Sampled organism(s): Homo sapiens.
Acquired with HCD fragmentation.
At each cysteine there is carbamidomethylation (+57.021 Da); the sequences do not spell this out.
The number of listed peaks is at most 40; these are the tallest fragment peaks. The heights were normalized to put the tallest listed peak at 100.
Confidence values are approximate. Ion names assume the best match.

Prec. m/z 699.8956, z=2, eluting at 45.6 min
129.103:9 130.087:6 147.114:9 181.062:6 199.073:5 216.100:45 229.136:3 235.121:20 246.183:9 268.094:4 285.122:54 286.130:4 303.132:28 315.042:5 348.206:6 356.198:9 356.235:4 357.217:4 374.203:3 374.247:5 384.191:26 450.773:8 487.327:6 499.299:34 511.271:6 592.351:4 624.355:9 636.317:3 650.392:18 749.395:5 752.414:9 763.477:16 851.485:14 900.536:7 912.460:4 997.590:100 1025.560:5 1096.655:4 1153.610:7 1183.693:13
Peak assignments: y1 at 147.114; y2 at 246.183; y3 at 374.247; y4 at 487.327; y5 at 650.392; y6 at 763.477; y7 at 900.536; y7^2 at 450.773; y8 at 997.590; y8^2 at 499.299; y9 at 1096.655; y10 at 1183.693; y10^2 at 592.351; b2 at 216.100; b3 at 303.132; b6 at 636.317; b7 at 749.395; b8 at 912.460; b10 at 1153.610; y1-H2O at 129.103; y1-NH3 at 130.087; y3-NH3 at 357.217; b2-NH3 at 199.073; b3-H2O at 285.122; b4-H2O at 384.191; int PH at 235.121; int PHI at 348.206; int PHIY at 511.271; int PHIYI at 624.355; int PHIYIQ at 752.414
Sequence: SQSVPHIYIQVK, 0.99
Mods: none
Elemental formula: C64H103N17O18
Mass error: +7.1 ppm